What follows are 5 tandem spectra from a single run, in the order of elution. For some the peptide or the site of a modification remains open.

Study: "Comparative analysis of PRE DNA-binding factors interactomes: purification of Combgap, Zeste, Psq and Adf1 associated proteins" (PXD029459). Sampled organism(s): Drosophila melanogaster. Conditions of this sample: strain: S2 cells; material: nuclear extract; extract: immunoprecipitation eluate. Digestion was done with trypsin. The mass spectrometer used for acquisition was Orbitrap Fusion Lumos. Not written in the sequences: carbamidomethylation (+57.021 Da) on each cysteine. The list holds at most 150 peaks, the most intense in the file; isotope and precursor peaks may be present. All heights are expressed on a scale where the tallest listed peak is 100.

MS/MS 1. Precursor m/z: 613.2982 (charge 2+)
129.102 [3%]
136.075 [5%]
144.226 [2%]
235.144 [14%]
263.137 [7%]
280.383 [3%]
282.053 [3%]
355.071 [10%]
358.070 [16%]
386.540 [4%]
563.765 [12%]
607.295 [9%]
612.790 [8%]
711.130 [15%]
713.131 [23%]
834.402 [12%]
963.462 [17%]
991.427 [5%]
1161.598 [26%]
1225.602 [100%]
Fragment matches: y8+ (963.46) | a2+ (235.14) | y7+ (834.40) | y9++ (563.77) | b2+ (263.14) | immonium Y (136.08)
Candidate: VYEAVLCTDR - moderate
Observed mass: 1224.582 Da

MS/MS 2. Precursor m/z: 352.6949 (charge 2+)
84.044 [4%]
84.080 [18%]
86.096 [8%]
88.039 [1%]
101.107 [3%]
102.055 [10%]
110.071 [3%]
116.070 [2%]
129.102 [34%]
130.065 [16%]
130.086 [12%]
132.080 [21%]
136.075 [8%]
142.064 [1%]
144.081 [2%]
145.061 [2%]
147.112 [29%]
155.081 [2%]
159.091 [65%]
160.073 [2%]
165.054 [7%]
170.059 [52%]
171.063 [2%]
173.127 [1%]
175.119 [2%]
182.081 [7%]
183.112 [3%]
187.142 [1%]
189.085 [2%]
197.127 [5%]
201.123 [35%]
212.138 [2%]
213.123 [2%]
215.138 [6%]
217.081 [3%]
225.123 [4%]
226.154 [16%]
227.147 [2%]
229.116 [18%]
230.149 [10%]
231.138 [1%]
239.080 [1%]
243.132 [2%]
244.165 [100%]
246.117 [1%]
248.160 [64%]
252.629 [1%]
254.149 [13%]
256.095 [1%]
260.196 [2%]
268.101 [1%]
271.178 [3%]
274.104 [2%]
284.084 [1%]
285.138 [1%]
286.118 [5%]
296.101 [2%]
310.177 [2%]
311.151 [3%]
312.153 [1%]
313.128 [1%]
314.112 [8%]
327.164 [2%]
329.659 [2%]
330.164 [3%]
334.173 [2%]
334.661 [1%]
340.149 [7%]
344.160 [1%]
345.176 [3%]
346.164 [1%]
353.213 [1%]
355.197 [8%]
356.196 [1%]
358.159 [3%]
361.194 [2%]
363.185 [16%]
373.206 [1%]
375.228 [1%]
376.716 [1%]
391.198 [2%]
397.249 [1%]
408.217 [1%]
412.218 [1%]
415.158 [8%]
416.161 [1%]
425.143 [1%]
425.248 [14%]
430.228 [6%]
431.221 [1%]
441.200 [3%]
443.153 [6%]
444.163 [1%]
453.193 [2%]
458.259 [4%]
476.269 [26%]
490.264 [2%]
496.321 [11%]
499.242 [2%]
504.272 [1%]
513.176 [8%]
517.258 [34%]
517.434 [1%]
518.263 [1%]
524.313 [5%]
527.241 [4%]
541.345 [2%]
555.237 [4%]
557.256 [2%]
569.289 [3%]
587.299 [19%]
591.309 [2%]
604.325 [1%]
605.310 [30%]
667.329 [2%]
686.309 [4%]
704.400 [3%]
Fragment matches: none
Candidate: no reliable match
Observed mass: 703.375 Da

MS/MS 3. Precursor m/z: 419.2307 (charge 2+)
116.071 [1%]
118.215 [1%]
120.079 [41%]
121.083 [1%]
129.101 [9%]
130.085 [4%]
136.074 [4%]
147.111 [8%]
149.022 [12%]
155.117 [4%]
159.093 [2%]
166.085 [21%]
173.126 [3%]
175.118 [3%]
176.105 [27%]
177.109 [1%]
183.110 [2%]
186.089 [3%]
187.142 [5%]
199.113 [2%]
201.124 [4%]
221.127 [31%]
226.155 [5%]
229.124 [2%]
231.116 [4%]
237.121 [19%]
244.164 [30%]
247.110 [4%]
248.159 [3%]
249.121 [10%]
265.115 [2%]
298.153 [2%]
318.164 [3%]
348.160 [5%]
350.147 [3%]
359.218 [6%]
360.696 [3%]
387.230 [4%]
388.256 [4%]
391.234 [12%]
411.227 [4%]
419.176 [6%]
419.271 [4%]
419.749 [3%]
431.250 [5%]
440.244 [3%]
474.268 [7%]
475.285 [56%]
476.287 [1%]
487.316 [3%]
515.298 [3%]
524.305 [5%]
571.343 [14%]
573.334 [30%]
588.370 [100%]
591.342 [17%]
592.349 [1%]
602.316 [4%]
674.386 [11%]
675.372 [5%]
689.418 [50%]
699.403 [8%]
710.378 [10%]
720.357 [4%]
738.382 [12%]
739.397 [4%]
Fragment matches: none
Candidate: not identified
Observed mass: 836.447 Da

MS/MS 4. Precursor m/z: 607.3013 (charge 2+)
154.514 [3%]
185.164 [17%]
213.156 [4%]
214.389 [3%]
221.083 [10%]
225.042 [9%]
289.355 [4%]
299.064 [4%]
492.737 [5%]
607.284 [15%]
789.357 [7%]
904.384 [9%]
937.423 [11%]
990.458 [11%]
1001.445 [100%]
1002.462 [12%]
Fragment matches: y8+ (1001.45) | a2+ (185.16) | y7+ (904.38) | y6+ (789.36) | b2+ (213.16)
Candidate: IVPDNYM(+15.99)FAK - weak
Observed mass: 1212.588 Da

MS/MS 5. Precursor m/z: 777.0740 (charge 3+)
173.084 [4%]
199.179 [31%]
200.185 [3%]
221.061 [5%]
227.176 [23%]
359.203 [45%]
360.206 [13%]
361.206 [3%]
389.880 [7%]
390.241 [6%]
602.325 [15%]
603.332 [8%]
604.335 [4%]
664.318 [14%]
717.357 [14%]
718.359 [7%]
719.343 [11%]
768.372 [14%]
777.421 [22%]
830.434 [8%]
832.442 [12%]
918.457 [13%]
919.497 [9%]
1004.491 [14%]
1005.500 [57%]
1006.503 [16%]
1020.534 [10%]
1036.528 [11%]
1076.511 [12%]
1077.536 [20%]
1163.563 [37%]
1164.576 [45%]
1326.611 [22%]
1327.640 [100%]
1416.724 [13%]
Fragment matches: none
Candidate: no confident match
Observed mass: 2328.200 Da